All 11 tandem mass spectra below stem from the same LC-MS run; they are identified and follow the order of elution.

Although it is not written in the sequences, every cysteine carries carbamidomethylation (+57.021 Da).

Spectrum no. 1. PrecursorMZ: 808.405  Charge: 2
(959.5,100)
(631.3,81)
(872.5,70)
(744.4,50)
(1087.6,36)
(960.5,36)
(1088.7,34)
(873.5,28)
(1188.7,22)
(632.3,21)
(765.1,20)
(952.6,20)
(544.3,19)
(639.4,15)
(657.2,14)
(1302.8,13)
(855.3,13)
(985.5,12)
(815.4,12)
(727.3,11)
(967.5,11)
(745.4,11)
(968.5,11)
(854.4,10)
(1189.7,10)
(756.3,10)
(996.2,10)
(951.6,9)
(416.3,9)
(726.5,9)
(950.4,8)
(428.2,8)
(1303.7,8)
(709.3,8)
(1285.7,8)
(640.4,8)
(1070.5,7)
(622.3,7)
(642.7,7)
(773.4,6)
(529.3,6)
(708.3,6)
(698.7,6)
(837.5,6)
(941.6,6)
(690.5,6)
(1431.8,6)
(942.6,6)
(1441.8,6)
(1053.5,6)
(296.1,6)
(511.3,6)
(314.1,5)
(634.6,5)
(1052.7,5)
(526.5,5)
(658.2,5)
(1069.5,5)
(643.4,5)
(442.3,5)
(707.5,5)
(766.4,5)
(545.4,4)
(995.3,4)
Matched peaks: 959.5 = y9; 631.3 = y5; 872.5 = y8; 744.4 = y6 or b7; 1087.6 = y10; 960.5 = y9 isotope; 873.5 = y8 isotope; 1188.7 = y11; 632.3 = y5 isotope; 765.1 = y14^2+; 544.3 = y4; 639.4 = b6-H2O; 657.2 = b6; 1302.8 = y12; 855.3 = b9-NH3; 985.5 = b10; 815.4 = y7; 727.3 = b7-NH3; 967.5 = b10-H2O; 854.4 = y8-H2O or b9-H2O; 1189.7 = y11 isotope; 416.3 = y3; 428.2 = b4; 1303.7 = y12 isotope; 1285.7 = y12-NH3; 1070.5 = y10-NH3; 773.4 = a8; 529.3 = b5; 941.6 = y9-H2O; 1431.8 = y13; 1441.8 = b14; 296.1 = b3-H2O; 511.3 = b5-H2O; 314.1 = b3; 658.2 = b6 isotope; 1069.5 = y10-H2O; 545.4 = y4 isotope
Call: SPENTQSGALSQQIR (0.99)
Share of listed intensity explained: 76%
Backbone bonds with an ion: 12 of 14
Observed mass: 1614.795 Da

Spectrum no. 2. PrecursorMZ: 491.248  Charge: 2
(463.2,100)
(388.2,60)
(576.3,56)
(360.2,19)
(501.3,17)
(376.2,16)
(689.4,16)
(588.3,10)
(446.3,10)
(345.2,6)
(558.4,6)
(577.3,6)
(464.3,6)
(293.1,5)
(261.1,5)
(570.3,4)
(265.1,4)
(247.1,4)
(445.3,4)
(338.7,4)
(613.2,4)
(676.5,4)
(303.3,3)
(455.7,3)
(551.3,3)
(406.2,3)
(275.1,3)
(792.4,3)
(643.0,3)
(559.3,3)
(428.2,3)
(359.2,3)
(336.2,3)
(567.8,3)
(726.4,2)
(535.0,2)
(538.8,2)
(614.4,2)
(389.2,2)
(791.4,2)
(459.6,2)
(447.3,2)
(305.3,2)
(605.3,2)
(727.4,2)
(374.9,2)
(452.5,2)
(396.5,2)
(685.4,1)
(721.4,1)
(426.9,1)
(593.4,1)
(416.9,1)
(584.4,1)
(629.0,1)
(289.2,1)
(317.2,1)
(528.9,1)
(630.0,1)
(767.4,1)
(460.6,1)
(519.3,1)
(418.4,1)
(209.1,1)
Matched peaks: 463.2 = y4; 388.2 = b3-H2O; 576.3 = y5; 501.3 = b4-H2O; 376.2 = y3; 689.4 = y6; 588.3 = b5-H2O; 446.3 = y4-NH3; 345.2 = y6^2+; 558.4 = y5-H2O; 577.3 = y5 isotope; 464.3 = y4 isotope; 293.1 = b2; 261.1 = y2; 265.1 = a2; 445.3 = y4-H2O; 406.2 = b3; 275.1 = b2-H2O; 359.2 = y3-NH3; 447.3 = y4-NH3 isotope
Call: EYILSDNK (0.99)
Share of listed intensity explained: 75%
Backbone bonds with an ion: 5 of 7
Observed mass: 980.481 Da

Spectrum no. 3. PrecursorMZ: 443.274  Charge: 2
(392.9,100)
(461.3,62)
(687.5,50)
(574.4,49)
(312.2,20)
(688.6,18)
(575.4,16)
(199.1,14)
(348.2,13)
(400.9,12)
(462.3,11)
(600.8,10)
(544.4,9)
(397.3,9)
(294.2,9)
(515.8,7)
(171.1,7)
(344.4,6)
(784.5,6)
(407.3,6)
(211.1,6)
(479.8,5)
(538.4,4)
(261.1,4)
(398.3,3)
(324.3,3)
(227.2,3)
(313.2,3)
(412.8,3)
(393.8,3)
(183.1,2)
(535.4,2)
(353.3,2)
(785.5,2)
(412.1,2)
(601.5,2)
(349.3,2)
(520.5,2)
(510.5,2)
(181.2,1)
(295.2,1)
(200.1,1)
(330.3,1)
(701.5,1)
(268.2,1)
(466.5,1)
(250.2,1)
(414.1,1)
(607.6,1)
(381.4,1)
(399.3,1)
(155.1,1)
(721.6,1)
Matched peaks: 392.9 = y8^2+; 461.3 = y5; 687.5 = y7; 574.4 = y6; 312.2 = b3; 688.6 = y7 isotope; 575.4 = y6 isotope; 199.1 = b2; 348.2 = y4; 462.3 = y5 isotope; 397.3 = a4; 294.2 = b3-H2O; 171.1 = a2; 344.4 = y7^2+; 784.5 = y8; 407.3 = b4-H2O; 538.4 = b5; 261.1 = y3; 785.5 = y8 isotope
Call: TPLIISGGK (0.99)
Share of listed intensity explained: 80%
Backbone bonds with an ion: 6 of 8
Observed mass: 884.533 Da

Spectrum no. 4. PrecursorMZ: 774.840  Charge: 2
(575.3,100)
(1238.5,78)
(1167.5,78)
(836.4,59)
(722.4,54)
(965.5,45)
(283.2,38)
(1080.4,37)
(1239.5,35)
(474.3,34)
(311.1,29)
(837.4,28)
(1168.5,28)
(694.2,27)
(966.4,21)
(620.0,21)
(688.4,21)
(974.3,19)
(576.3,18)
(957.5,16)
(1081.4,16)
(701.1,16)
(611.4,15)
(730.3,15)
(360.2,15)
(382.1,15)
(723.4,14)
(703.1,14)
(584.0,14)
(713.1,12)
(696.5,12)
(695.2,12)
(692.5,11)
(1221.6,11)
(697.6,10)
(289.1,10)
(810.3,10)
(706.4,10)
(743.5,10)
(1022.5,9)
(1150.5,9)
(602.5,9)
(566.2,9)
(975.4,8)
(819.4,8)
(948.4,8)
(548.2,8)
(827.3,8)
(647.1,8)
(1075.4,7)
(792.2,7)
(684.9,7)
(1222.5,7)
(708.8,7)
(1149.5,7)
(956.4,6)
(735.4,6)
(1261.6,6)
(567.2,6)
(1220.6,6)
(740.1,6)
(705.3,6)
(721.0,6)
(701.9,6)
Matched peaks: 575.3 = y5; 1238.5 = y11; 1167.5 = y10; 836.4 = y7; 722.4 = y6; 965.5 = y8; 283.2 = a2; 1080.4 = y9; 1239.5 = y11 isotope; 474.3 = y4; 311.1 = b2; 837.4 = y7 isotope; 1168.5 = y10 isotope; 966.4 = y8 isotope; 620.0 = y11^2+; 974.3 = b8; 576.3 = y5 isotope; 1081.4 = y9 isotope; 360.2 = y3; 382.1 = b3; 723.4 = y6 isotope; 713.1 = b6; 289.1 = y2; 810.3 = b7-NH3; 566.2 = b5-H2O; 975.4 = b8 isotope; 819.4 = y7-NH3; 948.4 = y8-NH3; 827.3 = b7; 1075.4 = b9; 1149.5 = y10-H2O; 956.4 = b8-H2O; 1220.6 = y11-H2O; 705.3 = y6-NH3
Call: FYASDENFTNANR (0.99)
Share of listed intensity explained: 73%
Backbone bonds with an ion: 10 of 12
Observed mass: 1547.665 Da

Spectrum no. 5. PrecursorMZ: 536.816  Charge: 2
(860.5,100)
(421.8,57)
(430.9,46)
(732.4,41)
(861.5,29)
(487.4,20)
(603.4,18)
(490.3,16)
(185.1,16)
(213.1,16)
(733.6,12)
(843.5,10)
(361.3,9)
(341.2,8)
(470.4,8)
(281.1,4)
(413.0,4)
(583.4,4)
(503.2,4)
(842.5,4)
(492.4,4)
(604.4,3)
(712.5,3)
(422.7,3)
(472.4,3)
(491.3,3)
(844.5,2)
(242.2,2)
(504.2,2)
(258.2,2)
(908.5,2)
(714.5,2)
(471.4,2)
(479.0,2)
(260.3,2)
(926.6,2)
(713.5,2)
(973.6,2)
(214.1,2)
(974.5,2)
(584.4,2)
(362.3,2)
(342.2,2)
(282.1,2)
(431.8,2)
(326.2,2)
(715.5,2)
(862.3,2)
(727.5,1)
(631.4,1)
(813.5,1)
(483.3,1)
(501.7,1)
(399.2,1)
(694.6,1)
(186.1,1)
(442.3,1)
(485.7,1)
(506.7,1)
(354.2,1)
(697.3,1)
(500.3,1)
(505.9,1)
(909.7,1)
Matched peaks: 860.5 = y7; 421.8 = y7-H2O^2+; 430.9 = y7^2+; 732.4 = y6; 861.5 = y7 isotope; 487.4 = y8^2+; 603.4 = y5; 490.3 = y4; 185.1 = a2; 213.1 = b2; 733.6 = y6 isotope; 843.5 = y7-NH3; 361.3 = y3; 341.2 = b3; 470.4 = b4; 583.4 = b5; 842.5 = y7-H2O; 604.4 = y5 isotope; 712.5 = b6; 472.4 = y4-H2O; 491.3 = y4 isotope; 844.5 = y7-NH3 isotope; 242.2 = y2-H2O; 908.5 = b8-H2O; 714.5 = y6-H2O; 471.4 = b4 isotope; 713.5 = b6 isotope; 584.4 = b5 isotope; 362.3 = y3 isotope; 909.7 = b8-H2O isotope
Call: VIQEIETLK (0.99)
Share of listed intensity explained: 88%
Backbone bonds with an ion: 6 of 8
Observed mass: 1071.617 Da

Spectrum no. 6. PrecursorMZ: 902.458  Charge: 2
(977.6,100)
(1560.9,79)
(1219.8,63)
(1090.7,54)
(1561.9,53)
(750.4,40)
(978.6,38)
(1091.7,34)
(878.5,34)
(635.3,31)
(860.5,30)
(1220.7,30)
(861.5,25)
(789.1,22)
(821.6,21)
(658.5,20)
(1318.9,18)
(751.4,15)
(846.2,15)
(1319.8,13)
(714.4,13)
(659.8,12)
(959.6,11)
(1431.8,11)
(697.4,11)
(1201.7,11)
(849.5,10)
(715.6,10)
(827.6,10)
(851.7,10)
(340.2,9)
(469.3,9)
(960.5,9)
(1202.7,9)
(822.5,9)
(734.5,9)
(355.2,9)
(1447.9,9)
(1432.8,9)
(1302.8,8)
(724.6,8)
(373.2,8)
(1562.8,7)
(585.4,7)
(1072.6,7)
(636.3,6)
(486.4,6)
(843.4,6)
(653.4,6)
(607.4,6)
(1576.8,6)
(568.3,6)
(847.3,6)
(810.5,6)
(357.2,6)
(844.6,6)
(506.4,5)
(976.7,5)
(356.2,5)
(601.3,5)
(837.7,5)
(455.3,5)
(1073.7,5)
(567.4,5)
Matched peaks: 977.6 = y8; 1560.9 = b13; 1219.8 = y10; 1090.7 = y9; 1561.9 = b13 isotope; 978.6 = y8 isotope; 1091.7 = y9 isotope; 878.5 = y7; 1220.7 = y10 isotope; 789.1 = y13^2+; 821.6 = y6; 658.5 = y5; 1318.9 = y11; 846.2 = y14^2+; 1319.8 = y11 isotope; 714.4 = b6; 959.6 = y8-H2O; 1431.8 = b12; 697.4 = b6-NH3; 1201.7 = y10-H2O; 827.6 = b7; 340.2 = b3-NH3; 469.3 = b4-NH3; 822.5 = y6 isotope; 355.2 = y3-H2O; 1447.9 = y12; 1432.8 = b12 isotope; 1302.8 = b11; 724.6 = y12^2+; 373.2 = y3; 585.4 = b5; 1072.6 = y9-H2O; 486.4 = b4; 1576.8 = y13; 568.3 = b5-NH3; 810.5 = b7-NH3; 357.2 = b3; 567.4 = b5-H2O
Call: LNEEVEIVGYREEPK (0.99)
Share of listed intensity explained: 73%
Backbone bonds with an ion: 13 of 14
Observed mass: 1802.901 Da

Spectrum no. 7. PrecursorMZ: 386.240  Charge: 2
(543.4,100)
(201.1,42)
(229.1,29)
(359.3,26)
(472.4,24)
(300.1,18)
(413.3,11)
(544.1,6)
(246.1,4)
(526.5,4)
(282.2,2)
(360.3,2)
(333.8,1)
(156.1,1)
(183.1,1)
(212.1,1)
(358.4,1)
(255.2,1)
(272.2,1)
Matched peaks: 543.4 = y5; 201.1 = a2; 229.1 = b2; 359.3 = y3; 472.4 = y4; 300.1 = b3; 413.3 = b4; 246.1 = y2; 360.3 = y3 isotope
Call: DIAILAR (0.95)
Share of listed intensity explained: 93%
Backbone bonds with an ion: 4 of 6
Observed mass: 770.465 Da

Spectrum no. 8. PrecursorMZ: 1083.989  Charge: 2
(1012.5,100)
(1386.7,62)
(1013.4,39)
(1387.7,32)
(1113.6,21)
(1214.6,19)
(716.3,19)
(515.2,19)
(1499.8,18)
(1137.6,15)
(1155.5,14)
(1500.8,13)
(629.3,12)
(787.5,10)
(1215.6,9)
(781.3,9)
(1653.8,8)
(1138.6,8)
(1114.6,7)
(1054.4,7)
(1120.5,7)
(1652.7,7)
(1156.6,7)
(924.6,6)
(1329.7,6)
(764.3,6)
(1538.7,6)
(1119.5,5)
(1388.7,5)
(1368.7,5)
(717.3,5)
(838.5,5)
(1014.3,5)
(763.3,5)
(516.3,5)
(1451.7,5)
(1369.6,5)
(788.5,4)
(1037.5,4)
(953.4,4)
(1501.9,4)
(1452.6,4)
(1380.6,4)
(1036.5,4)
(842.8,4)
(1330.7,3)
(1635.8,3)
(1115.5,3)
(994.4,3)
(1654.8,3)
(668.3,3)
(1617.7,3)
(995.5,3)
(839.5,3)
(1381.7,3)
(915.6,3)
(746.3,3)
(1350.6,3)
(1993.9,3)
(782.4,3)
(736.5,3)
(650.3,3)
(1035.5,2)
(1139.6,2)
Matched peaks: 1012.5 = y9; 1386.7 = y13; 1013.4 = y9 isotope; 1387.7 = y13 isotope; 1113.6 = y10; 1214.6 = y11; 716.3 = y6; 515.2 = y4; 1499.8 = y14; 1137.6 = b11-H2O; 1155.5 = b11; 1500.8 = y14 isotope; 629.3 = y5; 787.5 = y7; 1215.6 = y11 isotope; 781.3 = b7; 1653.8 = b16 isotope; 1138.6 = b11-H2O isotope; 1114.6 = y10 isotope; 1054.4 = b10; 1652.7 = b16; 1156.6 = b11 isotope; 924.6 = y17^2+; 1329.7 = y12; 764.3 = b7-NH3; 1538.7 = b15; 1368.7 = y13-H2O; 717.3 = y6 isotope; 838.5 = b8; 763.3 = b7-H2O; 516.3 = y4 isotope; 1451.7 = b14; 788.5 = y7 isotope; 1037.5 = b10-NH3; 953.4 = b9; 1452.6 = b14 isotope; 1380.6 = b13; 1036.5 = b10-H2O; 842.8 = y16^2+; 1330.7 = y12 isotope; 1635.8 = b16-NH3; 994.4 = y9-H2O; 668.3 = b6; 839.5 = b8 isotope; 1381.7 = b13 isotope; 782.4 = b7 isotope; 650.3 = b6-H2O
Call: GFDYGQIGDTTPQASNPQDR (0.99)
Share of listed intensity explained: 90%
Backbone bonds with an ion: 12 of 19
Observed mass: 2165.963 Da

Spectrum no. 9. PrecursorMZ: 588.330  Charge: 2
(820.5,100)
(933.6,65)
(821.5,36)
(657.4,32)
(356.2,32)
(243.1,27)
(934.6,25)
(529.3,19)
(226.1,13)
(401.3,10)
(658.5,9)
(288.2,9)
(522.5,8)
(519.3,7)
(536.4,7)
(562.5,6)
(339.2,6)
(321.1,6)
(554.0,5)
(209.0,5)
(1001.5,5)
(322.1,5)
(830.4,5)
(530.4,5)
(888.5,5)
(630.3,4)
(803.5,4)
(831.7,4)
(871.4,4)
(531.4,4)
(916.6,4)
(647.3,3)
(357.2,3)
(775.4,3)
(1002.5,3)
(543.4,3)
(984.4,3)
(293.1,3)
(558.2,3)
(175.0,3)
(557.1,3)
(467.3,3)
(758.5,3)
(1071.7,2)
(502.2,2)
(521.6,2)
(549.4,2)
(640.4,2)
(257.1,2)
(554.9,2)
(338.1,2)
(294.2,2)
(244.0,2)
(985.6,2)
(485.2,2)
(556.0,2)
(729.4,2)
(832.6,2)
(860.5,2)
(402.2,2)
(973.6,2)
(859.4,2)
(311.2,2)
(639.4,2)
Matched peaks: 820.5 = y6; 933.6 = y7; 821.5 = y6 isotope; 657.4 = y5; 356.2 = b3; 243.1 = b2; 934.6 = y7 isotope; 529.3 = y4; 226.1 = b2-NH3; 401.3 = y3; 658.5 = y5 isotope; 288.2 = y2; 519.3 = b4; 339.2 = b3-NH3; 1001.5 = b8; 530.4 = y4 isotope; 888.5 = b7; 630.3 = b5-NH3; 803.5 = y6-NH3; 871.4 = b7-NH3; 916.6 = y7-NH3; 647.3 = b5; 357.2 = b3 isotope; 775.4 = b6; 1002.5 = b8 isotope; 984.4 = b8-NH3; 175.0 = y1; 467.3 = y7^2+; 502.2 = b4-NH3; 640.4 = y5-NH3; 338.1 = b3-H2O; 985.6 = b8-NH3 isotope; 402.2 = y3 isotope
Call: NQIYQQILR (0.99)
Share of listed intensity explained: 82%
Backbone bonds with an ion: 7 of 8
Observed mass: 1174.645 Da

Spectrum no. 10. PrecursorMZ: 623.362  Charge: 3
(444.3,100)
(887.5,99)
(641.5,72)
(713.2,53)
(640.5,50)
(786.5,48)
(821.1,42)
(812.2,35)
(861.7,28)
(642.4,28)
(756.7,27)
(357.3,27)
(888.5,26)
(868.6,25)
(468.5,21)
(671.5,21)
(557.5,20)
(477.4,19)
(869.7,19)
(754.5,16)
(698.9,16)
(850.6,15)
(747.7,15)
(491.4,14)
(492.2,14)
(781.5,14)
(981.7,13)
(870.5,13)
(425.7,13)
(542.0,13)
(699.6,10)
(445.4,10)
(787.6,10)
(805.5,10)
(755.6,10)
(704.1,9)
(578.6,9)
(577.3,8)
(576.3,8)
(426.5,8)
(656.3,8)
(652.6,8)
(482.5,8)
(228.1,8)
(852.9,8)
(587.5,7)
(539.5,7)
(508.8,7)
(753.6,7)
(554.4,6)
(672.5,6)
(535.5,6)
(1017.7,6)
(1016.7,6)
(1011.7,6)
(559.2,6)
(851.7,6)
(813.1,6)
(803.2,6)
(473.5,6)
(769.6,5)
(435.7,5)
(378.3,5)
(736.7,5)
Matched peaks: 444.3 = y4; 887.5 = y8; 713.2 = b13^2+; 786.5 = y7; 821.1 = y15^2+; 812.2 = y15-H2O^2+; 861.7 = b16^2+; 756.7 = b14^2+; 357.3 = y3; 888.5 = y8 isotope; 868.6 = b8; 671.5 = y6; 557.5 = y5; 747.7 = b14-H2O^2+; 491.4 = b9^2+; 781.5 = b7; 981.7 = b9; 542.0 = b10^2+; 445.4 = y4 isotope; 787.6 = y7 isotope; 704.1 = b13-H2O^2+; 652.6 = b6; 482.5 = b9-H2O^2+; 228.1 = b2; 672.5 = y6 isotope; 535.5 = y10-H2O^2+
Call: VKPTILESITDNISPIK (0.99)
Share of listed intensity explained: 59%
Backbone bonds with an ion: 11 of 16
Observed mass: 1867.064 Da

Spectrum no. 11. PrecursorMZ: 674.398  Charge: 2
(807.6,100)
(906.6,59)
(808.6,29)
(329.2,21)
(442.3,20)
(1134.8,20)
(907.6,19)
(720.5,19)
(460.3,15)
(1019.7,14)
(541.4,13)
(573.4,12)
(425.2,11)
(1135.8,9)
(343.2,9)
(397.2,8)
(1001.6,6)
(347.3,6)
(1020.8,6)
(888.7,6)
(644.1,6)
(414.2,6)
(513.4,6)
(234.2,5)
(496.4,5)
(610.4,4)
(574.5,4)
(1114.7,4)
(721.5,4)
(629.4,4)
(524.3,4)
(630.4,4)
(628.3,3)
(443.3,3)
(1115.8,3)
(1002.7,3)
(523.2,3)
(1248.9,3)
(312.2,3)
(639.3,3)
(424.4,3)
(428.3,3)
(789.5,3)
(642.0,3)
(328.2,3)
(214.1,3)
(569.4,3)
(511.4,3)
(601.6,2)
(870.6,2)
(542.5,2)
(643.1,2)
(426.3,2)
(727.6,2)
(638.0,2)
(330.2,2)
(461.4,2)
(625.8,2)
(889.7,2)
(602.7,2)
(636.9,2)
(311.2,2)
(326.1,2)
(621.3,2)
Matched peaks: 807.6 = y7; 906.6 = y8; 808.6 = y7 isotope; 329.2 = b3; 442.3 = b4; 1134.8 = y10; 907.6 = y8 isotope; 720.5 = y6; 460.3 = y4; 1019.7 = y9; 541.4 = b5; 573.4 = y5; 425.2 = b4-NH3; 1135.8 = y10 isotope; 1001.6 = b9; 347.3 = y3; 1020.8 = y9 isotope; 414.2 = a4; 513.4 = a5; 234.2 = y2; 610.4 = b6-H2O; 574.5 = y5 isotope; 1114.7 = b10; 721.5 = y6 isotope; 524.3 = b5-NH3; 628.3 = b6; 1115.8 = b10 isotope; 1248.9 = y11; 312.2 = b3-NH3; 424.4 = b4-H2O; 789.5 = y7-H2O; 214.1 = b2; 870.6 = b8-H2O; 542.5 = b5 isotope; 426.3 = b4-NH3 isotope; 461.4 = y4 isotope; 311.2 = b3-H2O
Call: VNDLVSFILLSK (0.99)
Share of listed intensity explained: 83%
Backbone bonds with an ion: 10 of 11
Observed mass: 1346.781 Da

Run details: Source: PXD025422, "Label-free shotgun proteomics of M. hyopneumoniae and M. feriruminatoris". Organisms in this study: Mesomycoplasma hyopneumoniae 232 and Mycoplasma feriruminatoris. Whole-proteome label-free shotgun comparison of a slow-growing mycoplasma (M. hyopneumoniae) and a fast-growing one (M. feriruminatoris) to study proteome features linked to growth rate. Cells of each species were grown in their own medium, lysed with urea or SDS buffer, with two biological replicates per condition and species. The sample: strain: 232; material: cells; medium: Hayflick medium without glucose with 0.5% sodium pyruvate; time: 48 h growth. Enzyme: trypsin. Data were collected with CID fragmentation on LTQ Orbitrap Velos. The fragment scans are low resolution (about ±0.5 m/z).